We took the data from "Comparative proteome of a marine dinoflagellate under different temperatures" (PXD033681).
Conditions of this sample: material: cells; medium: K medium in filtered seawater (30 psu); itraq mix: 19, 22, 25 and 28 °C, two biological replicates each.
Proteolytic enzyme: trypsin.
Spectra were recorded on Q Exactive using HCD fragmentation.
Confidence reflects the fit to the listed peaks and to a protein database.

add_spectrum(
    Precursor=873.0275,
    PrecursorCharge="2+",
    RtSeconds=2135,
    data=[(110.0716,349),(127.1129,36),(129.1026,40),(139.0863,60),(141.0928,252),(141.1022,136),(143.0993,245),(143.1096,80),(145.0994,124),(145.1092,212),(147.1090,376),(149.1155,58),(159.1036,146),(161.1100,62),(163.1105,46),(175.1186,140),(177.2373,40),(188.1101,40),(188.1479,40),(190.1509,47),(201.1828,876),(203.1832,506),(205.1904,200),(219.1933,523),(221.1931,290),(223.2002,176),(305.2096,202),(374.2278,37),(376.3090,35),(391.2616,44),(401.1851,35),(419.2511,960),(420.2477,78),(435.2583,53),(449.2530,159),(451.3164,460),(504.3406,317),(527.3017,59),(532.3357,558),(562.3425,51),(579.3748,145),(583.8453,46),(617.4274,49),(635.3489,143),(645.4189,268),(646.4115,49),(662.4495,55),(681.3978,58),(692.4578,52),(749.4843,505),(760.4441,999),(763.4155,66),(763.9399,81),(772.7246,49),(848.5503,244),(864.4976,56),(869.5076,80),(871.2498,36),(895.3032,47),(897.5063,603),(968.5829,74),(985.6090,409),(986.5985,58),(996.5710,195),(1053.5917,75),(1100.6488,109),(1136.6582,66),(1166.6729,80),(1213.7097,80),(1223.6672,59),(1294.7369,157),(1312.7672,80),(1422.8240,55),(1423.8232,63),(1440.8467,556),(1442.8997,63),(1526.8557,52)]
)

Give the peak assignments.
y1+: 451.3164
y2+: 579.3748
y3+: 692.4578
y4+: 749.4843
y5+: 848.5503
y6+: 985.6090
y7+: 1100.6488
y8+: 1213.7097
b1+: 419.2511
b2+: 532.3357
b3+: 645.4189
b4+: 760.4441
b5+: 897.5063
b5++: 449.2530
b6+: 996.5710
b7+: 1053.5917
b7++: 527.3017
b8+: 1166.6729
b8++: 583.8453
b9+: 1294.7369
y2-NH3+: 562.3425
y6-NH3+: 968.5829
a1+: 391.2616
a2+: 504.3406
a3+: 617.4274
a5+: 869.5076
Imm-H: 110.0716
whole tag: 305.2096

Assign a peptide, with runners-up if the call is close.
(itraq8)-NLLDHVGLQK(itraq8) (99%)

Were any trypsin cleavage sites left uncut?
No site was missed.